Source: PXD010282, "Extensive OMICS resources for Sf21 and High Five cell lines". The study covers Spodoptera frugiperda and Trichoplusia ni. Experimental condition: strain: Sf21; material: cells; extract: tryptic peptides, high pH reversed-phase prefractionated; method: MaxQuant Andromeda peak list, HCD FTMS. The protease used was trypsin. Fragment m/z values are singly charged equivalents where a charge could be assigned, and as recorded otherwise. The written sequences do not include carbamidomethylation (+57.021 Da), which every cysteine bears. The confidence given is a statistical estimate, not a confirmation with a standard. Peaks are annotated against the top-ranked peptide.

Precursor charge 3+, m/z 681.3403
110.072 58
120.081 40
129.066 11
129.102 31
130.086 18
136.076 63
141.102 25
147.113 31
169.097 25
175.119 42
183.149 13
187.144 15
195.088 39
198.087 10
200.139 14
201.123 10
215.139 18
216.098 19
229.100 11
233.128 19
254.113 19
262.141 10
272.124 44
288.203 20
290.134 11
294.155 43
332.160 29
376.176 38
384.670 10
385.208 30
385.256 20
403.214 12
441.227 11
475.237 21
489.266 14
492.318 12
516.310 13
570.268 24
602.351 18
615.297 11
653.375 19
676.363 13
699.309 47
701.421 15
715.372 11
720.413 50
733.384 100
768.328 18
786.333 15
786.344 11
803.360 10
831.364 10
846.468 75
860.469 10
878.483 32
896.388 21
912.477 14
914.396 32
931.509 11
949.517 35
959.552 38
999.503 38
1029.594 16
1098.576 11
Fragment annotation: 175.119 -> y1 +R; 516.310 -> y4 +VIE; 653.375 -> y5 +H; 912.477 -> y8 +GAM; 999.503 -> y9 +S; 1098.576 -> y10 +V; 831.364 -> b7; 200.139 -> a2; 110.072 -> immonium H; 136.076 -> immonium Y
Putative IDs:
* NLHSDTYLVSGAMHVIER	90%
Mods: none; Formula: C88H140N26O28S; Monoisotopic mass: 2041.0051 Da; Precursor mass error: -3.0 ppm; Cleavages seen: 7 of 17; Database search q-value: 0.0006